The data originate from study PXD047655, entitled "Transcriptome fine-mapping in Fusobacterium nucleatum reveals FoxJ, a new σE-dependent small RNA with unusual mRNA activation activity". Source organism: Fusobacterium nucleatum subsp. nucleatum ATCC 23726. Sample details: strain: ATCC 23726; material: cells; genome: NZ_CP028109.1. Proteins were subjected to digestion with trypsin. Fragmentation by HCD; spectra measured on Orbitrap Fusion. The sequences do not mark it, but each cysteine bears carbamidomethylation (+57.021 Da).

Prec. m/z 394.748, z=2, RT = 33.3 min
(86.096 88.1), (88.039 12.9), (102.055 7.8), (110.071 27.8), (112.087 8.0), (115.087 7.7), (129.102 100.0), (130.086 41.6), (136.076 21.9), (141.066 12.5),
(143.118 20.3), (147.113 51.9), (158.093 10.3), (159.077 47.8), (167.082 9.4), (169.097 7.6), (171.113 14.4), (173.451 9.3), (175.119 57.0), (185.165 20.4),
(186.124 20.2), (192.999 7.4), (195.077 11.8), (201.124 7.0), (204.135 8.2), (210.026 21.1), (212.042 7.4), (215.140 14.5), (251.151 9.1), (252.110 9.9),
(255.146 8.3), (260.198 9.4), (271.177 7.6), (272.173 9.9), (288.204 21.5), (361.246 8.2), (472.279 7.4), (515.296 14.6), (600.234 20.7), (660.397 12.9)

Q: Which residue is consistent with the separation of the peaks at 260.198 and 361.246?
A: The observed gap, 101.048, agrees with the residue mass of threonine (T), 101.048.

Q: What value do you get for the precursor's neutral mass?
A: 787.481 Da. Working: subtract the proton mass 1.00728 from the m/z, then multiply by 2.

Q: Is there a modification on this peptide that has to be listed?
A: No, there is none to report.

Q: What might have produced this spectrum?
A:
1. KGLETLK (98%)

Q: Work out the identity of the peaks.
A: 86.096 (L/I immonium) | 102.055 (E immonium) | 129.102 (y1-H2O) | 130.086 (y1-NH3) | 147.113 (y1) | 169.097 (b2-NH3) | 186.124 (b2) | 260.198 (y2) | 361.246 (y3) | 472.279 (y4-H2O) | 660.397 (y6)

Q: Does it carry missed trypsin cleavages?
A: Yes; the enzyme missed 1, after K1.

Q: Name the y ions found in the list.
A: y1, y2, y3 and y6.

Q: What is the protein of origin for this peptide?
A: Single-stranded-DNA-specific exonuclease RecJ (recJ, D5RBX5), residues 237 to 243.

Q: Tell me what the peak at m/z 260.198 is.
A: The signal at m/z 260.198 is annotated y2: the last 2 residues (LK), charge 1+.